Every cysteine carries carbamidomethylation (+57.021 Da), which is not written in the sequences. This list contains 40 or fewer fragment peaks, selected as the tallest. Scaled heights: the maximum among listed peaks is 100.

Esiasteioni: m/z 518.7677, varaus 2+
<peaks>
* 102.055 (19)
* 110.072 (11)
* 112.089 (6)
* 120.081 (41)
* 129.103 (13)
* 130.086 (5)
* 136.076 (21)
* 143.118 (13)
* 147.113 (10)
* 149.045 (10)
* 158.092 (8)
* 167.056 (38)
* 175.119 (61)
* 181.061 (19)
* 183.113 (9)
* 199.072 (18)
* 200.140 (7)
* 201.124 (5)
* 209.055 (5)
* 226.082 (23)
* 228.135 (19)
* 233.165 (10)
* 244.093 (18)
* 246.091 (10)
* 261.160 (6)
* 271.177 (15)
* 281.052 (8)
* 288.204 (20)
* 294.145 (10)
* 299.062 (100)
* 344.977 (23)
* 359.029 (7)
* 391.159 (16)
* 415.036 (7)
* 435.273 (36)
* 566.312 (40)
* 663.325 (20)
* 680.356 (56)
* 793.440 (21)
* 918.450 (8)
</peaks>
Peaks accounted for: {"175.119": "y1 +R", "288.204": "y2 +I", "435.273": "y3 +F", "566.312": "y4 +M", "680.356": "y5 +N", "793.440": "y6 +L", "244.093": "b2 +EN", "158.092": "y1-NH3", "271.177": "y2-NH3", "663.325": "y5-NH3", "226.082": "b2-H2O", "102.055": "a1", "200.140": "NL-CO internal", "228.135": "NL internal", "233.165": "FI-CO internal", "246.091": "NM internal", "261.160": "FI internal", "112.089": "Imm-R-NH3", "120.081": "Imm-F"}
Candidates:
1. ENLNMFIR, 0.50
2. ENINMFLR, 0.50
The I/L forms fit the peaks equally well.
Precursor neutral mass: 1035.521 Da

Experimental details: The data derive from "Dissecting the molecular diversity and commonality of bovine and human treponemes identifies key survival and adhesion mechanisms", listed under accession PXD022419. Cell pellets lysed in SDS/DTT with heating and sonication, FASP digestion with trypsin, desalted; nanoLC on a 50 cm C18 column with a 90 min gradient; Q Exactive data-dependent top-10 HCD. The digesting enzyme was trypsin. Which instrument? Q Exactive.